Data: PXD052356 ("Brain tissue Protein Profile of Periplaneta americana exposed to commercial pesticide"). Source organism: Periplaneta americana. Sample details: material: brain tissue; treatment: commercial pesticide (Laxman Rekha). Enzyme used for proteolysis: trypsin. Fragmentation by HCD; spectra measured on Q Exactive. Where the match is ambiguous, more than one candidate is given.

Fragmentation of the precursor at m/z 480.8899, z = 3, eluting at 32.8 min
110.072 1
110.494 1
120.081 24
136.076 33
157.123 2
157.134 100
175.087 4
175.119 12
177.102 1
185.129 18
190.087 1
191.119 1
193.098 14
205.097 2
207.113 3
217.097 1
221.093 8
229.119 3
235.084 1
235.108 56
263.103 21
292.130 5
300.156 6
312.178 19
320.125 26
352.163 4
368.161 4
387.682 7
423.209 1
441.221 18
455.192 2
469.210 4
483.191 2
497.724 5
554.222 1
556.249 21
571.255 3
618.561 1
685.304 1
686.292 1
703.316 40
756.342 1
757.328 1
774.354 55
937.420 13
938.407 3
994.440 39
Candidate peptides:
1) AIDFGYAFDEHR (99%)
Elemental formula: C66H89N17O20; Calculated mass: 1439.6470 Da; Backbone bonds with an ion: 10 of 11; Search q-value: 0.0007; Precursor neutral mass: 1439.648 Da
Ions assigned: y1 175.119, y2 312.178, y3 441.221, y4 556.249, y5 703.316, y5^2 352.163, y6 774.354, y6^2 387.682, y7 937.420, y7^2 469.210, y8 994.440, y8^2 497.724, y9^2 571.255, b2 185.129, b3 300.156, y3-18 423.209, y5-17 686.292, y6-18 756.342, y6-17 757.328, a2 157.134, internal FG-28 177.102, internal GY-28 193.098, internal FG 205.097, internal YA-28 207.113, internal GY 221.093, internal ID 229.119, internal YA 235.108, internal DF 263.103, internal GYA 292.130, internal DFG 320.125, internal FGY 368.161, internal DFGY 483.191, imm. H 110.072, imm. F 120.081, imm. Y 136.076